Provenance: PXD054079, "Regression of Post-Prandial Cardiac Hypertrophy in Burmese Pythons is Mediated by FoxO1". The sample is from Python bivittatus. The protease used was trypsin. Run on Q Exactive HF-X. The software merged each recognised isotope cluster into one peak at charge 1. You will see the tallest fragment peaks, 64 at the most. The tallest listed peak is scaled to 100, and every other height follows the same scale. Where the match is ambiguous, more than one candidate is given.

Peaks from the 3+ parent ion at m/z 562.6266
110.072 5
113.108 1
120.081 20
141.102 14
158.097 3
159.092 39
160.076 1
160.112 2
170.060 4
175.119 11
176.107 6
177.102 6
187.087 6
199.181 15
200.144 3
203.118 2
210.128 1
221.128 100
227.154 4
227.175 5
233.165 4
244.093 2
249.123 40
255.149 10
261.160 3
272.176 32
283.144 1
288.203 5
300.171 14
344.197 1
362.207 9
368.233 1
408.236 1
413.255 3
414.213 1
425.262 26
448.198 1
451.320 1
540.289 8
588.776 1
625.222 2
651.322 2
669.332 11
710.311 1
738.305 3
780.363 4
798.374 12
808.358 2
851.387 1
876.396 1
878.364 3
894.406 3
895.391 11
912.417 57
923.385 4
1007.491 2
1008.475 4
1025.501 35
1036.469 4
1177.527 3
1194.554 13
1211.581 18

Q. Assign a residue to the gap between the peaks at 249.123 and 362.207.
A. The gap equals 113.084 and corresponds to leucine or isoleucine (L/I), which has a residue mass of 113.084.

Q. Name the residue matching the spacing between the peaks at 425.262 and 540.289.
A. Observed 115.027, residue mass 115.027, matched to aspartate (D).

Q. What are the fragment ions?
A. 175.119: y1; 288.203: y2; 425.262: y3; 540.289: y4; 669.332: y5; 798.374: y6; 912.417: y7; 1025.501: y8; 1211.581: y9; 249.123: b2; 362.207: b3; 408.236: y3-NH3; 651.322: y5-H2O; 780.363: y6-H2O; 894.406: y7-H2O; 895.391: y7-NH3; 448.198: y7-NH3++; 1007.491: y8-H2O; 1008.475: y8-NH3; 1194.554: y9-NH3; 344.197: b3-H2O; 221.128: a2; 199.181: internal LI-CO; 227.175: internal LI; 233.165: internal FL-CO; 244.093: internal NE; 261.160: internal FL; 272.176: internal IW-CO; 300.171: internal IW; 413.255: internal LIW; 414.213: internal WIN; 110.072: Imm-H; 120.081: Imm-F; 159.092: Imm-W

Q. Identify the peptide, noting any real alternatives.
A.
  TFLIWINEEDHIR [99%]